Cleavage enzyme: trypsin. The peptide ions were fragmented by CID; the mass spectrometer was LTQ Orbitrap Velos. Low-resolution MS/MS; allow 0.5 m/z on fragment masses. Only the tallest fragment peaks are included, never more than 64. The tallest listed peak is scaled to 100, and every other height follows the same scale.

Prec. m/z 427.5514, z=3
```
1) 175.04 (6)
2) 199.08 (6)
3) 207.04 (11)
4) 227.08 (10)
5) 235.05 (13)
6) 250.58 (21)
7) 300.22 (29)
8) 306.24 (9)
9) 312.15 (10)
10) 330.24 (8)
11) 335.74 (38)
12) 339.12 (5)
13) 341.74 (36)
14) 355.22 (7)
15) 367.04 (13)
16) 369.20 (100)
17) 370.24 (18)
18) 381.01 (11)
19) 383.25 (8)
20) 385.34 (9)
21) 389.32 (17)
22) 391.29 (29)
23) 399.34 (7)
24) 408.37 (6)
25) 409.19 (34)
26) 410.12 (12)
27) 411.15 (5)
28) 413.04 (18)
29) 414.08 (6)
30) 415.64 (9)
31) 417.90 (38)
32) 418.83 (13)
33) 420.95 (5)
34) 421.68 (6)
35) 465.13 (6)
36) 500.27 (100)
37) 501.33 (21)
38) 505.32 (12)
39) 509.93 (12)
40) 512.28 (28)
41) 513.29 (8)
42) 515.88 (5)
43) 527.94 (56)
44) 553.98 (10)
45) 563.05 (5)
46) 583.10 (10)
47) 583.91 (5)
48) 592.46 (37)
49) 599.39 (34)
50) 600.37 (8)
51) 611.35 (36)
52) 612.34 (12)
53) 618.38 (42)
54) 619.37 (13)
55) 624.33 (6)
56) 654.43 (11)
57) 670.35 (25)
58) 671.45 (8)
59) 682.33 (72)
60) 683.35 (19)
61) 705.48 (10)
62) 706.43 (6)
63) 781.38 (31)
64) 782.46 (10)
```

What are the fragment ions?
y1 +R at 175.04; y2 +H at 312.15; y3 +G at 369.20; y4 +M at 500.27; y4++ at 250.58; y5 +V at 599.39; y5++ at 300.22; y6 +A at 670.35; y6++ at 335.74; y7++ +V at 385.34; y10++ +ADV at 527.94; y11++ +E at 592.46; b2 +PE at 227.08; b5 +ADV at 512.28; b6 +V at 611.35; b6++ at 306.24; b7 +A at 682.33; b7++ at 341.74; b8 +V at 781.38; b8++ at 391.29; b11++ +MGH at 553.98; a2 at 199.08; y3 iso1 at 370.24; y4 iso1 at 501.33; b5 iso1 at 513.29; y5 iso1 at 600.37; b6 iso1 at 612.34; y6 iso1 at 671.45; b7 iso1 at 683.35; b8 iso1 at 782.46

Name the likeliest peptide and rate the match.
PEADVVAVMGHR (99%)

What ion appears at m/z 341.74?
m/z: 341.74 | Ion: b7++ | Description: the first 7 residues (PEADVVA), charge 2+

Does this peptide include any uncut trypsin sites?
Zero missed sites.